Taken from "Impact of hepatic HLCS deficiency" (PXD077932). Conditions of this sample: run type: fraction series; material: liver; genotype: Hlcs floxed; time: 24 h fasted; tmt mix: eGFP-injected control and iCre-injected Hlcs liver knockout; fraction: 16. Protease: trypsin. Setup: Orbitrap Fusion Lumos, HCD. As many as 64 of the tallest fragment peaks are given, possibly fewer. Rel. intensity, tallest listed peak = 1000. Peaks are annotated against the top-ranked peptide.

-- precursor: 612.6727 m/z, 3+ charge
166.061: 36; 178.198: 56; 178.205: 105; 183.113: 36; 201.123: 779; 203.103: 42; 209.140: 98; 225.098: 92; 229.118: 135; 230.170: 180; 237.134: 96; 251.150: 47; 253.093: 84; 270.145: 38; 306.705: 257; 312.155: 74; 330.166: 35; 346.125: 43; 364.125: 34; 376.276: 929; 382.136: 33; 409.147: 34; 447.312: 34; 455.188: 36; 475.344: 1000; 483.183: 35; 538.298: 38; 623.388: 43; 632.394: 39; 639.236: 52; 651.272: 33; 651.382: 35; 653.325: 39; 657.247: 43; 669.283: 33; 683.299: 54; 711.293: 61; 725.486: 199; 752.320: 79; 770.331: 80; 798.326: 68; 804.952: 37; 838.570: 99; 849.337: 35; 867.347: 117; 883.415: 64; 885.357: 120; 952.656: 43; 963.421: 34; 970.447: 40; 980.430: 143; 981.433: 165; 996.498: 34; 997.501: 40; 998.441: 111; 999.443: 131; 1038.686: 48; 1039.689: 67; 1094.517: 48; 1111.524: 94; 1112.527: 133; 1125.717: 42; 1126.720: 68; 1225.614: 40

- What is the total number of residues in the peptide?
  14 amino acid residues.

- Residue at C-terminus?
  That is lysine (K).

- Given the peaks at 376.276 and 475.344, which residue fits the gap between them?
  Difference 99.068, in line with valine (V) (residue mass 99.068).

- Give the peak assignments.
  376.276 = y1 | 475.344 = y2 | 306.705 = y3 2+ | 725.486 = y4 | 838.570 = y5 | 1038.686 = y7 | 1125.717 = y8 | 229.118 = b2 | 330.166 = b3 | 711.293 = b6 | 798.326 = b7 | 885.357 = b8 | 998.441 = b9 | 1111.524 = b10 | 312.155 = b3-H2O | 867.347 = b8-H2O | 980.430 = b9-H2O | 201.123 = a2 | 683.299 = a6 | 770.331 = a7 | 970.447 = a9 | 209.140 = internal-HV-CO | 225.098 = internal-HS | 237.134 = internal-HV | 251.150 = internal-LH | 253.093 = internal-DH | 346.125 = internal-TED | 364.125 = internal-EDH-H2O | 382.136 = internal-EDH | 483.183 = internal-TEDH | 230.170 = whole tag | 981.433 = b9-H2O isotope | 999.443 = b9 isotope

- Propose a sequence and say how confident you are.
  1. DLTEDHSSLLLHVK(+229.16)	confident

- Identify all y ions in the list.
  y1, y2, y3, y4, y5, y7 and y8.

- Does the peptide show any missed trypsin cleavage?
  Zero missed sites.

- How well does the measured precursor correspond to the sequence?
  Theoretical m/z 612.6737; mass error -1.6 ppm.

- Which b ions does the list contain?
  b2, b3, b6, b7, b8, b9 and b10.